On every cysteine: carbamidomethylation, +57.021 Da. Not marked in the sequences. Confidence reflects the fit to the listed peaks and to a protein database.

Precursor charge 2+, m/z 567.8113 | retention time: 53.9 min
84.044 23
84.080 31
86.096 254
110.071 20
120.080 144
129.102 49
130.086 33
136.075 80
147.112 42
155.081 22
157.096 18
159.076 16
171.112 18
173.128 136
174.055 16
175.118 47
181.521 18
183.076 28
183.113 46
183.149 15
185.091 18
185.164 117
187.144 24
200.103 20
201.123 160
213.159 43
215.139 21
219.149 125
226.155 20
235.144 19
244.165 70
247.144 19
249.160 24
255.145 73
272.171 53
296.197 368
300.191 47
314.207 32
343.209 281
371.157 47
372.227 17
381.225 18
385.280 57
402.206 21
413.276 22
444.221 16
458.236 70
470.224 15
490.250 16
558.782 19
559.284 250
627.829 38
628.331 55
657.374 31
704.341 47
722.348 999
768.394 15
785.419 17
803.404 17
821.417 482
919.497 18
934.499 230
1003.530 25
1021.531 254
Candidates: {"ISLVYTDAPR": "very strong, 99%"}
Molecular formula: C51H83N13O16 | Calculated monoisotopic mass: 1133.6081 Da | Error: -0.0 ppm | Explained intensity: 78% | Bond coverage: 9 of 9 | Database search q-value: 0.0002 | Protein match: Protein NDH-DEPENDENT CYCLIC ELECTRON FLOW 5 (KIW84_012380, A0A9D5GW80) | Residues: 310-319 | Taxon: Pisum sativum | Observed mass: 1133.608 Da | Residues the ladder does not order: none
Fragment annotation: 86.096 [imm L/I], 136.075 [imm Y], 173.128 [a2], 175.118 [y1], 183.113 [b2-H2O], 185.164 [internal-LV-CO], 201.123 [b2], 213.159 [internal-LV], 255.145 [y2-NH3], 272.171 [y2], 296.197 [b3-H2O], 300.191 [internal-SLV], 314.207 [b3], 343.209 [y3], 385.280 [a4], 402.206 [y7-H2O++], 413.276 [b4], 458.236 [y4], 559.284 [y5], 704.341 [y6-H2O], 722.348 [y6], 803.404 [y7-H2O], 821.417 [y7], 934.499 [y8], 1003.530 [y9-H2O], 1021.531 [y9]

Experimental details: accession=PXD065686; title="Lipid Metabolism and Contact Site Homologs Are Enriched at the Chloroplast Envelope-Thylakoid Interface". Organism(s): Lathyrus oleraceus. Recorded for this sample: material: chloroplast membrane fraction; extract: sucrose gradient membrane fraction, in-gel tryptic digest. Peptides were produced with trypsin as the protease. Analysis was carried out on Orbitrap Eclipse.